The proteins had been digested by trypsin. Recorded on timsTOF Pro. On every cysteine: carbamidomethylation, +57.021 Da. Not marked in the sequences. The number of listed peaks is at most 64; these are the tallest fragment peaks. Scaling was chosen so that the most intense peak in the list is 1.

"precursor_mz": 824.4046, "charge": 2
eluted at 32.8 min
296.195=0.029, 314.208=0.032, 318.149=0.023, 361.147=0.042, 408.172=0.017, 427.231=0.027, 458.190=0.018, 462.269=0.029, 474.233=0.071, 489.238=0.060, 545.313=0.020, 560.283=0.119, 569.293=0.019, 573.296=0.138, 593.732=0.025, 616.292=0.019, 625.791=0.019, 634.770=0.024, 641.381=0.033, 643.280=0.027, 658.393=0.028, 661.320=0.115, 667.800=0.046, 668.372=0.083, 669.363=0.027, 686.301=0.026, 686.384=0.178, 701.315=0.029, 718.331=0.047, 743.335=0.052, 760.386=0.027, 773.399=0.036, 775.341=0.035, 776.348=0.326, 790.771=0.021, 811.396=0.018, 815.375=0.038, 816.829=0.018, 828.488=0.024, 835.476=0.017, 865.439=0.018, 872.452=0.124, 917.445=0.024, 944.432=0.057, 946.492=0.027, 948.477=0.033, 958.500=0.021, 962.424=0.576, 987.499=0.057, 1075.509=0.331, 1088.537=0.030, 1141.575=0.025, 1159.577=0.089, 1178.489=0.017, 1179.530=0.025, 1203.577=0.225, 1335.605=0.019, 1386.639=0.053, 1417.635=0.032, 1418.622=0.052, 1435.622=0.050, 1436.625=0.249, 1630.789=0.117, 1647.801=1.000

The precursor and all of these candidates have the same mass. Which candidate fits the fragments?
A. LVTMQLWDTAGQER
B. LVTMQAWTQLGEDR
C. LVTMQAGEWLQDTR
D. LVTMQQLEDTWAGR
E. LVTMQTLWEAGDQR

A
Compare the matched b and y ions: 15 for A, 6 for B, 7 for C, 8 for D and 6 for E.

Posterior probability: 99%
Peak annotations:
489.24: y4
560.28: y5
661.32: y6
776.35: y7
962.42: y8
1075.51: y9
1203.58: y10
667.80: y11(2+)
718.33: y12(2+)
314.21: b3
573.30: b5
686.38: b6
872.45: b7
987.50: b8
1088.54: b9
1159.58: b10
944.43: y8-18
1417.64: y12-18
1418.62: y12-17
296.20: b3-18
427.23: b4-18
668.37: b6-18
669.36: b6-17
1141.58: b10-18
658.39: a6
1647.80: p
474.23: TMQL internal